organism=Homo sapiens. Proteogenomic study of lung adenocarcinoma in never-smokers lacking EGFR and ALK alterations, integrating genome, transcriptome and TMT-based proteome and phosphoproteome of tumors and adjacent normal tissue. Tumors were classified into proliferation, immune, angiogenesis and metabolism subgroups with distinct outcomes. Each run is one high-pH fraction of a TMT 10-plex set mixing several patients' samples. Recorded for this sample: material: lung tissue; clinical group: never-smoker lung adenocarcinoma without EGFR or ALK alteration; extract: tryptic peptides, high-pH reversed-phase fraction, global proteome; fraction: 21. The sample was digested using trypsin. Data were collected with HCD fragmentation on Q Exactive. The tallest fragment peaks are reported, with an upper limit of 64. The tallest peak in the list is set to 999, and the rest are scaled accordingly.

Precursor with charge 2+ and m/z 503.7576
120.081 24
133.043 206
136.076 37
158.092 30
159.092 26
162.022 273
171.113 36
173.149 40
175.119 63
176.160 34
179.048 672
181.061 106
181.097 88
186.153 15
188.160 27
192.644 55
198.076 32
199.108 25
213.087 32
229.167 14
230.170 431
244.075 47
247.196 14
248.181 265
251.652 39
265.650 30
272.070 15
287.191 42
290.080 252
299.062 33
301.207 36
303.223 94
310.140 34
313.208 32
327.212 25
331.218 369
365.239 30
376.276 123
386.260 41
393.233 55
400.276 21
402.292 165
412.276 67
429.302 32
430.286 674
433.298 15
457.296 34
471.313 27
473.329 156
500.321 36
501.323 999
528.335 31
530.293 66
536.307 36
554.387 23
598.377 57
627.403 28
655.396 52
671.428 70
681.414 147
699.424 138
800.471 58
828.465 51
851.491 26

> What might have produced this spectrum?
(+229.16)-TVAPTEC(+57.02), confident

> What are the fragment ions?
- immonium C(cam), 133.04
- internal VA, 171.11
- y_1, 179.05
- internal PT-H2O, 181.10
- internal PT, 199.11
- intact tag, 230.17
- y_2-H2O, 290.08
- a_1, 303.22
- b_1, 331.22
- a_2, 402.29
- b_2-H2O, 412.28
- b_2, 430.29
- a_3, 473.33
- b_3, 501.32
- b_4, 598.38
- a_5, 671.43
- b_5-H2O, 681.41
- b_5, 699.42
- a_6, 800.47
- b_6, 828.47

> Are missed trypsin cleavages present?
The peptide contains none.